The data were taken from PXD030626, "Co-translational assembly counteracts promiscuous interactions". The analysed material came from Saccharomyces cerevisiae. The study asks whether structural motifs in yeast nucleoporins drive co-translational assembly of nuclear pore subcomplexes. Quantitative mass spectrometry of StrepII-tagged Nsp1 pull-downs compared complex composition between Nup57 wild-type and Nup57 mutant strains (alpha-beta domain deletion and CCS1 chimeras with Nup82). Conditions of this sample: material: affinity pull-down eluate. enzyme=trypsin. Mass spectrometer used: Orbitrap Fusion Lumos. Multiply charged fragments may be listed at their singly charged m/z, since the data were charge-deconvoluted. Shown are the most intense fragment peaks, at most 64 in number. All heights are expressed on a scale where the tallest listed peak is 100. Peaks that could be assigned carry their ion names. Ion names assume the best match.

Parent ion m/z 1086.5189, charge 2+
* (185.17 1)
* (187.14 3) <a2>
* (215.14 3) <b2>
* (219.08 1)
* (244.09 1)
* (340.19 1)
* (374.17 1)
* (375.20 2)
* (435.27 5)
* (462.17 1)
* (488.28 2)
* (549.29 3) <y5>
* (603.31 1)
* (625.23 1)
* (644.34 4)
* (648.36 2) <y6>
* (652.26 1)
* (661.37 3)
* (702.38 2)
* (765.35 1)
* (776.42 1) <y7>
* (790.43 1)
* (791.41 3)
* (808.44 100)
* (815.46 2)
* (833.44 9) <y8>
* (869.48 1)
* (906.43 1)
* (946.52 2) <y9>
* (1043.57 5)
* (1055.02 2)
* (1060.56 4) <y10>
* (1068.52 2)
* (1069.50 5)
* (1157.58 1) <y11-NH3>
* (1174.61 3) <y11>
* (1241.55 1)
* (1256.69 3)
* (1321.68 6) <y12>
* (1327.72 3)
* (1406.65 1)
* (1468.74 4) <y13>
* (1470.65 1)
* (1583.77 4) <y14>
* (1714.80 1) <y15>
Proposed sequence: TLENMDFFNNIGQVSDSLK
ID confidence: almost certain, 99%
Other contenders: n/a
PTMs: none; Monoisotopic mass: 2171.0205 Da; Matched intensity: 23%; Bonds covered: 12 of 18; Precursor neutral mass: 2171.023 Da; Residues whose order the peaks leave open: T1-L2, E3-N4, S15-K19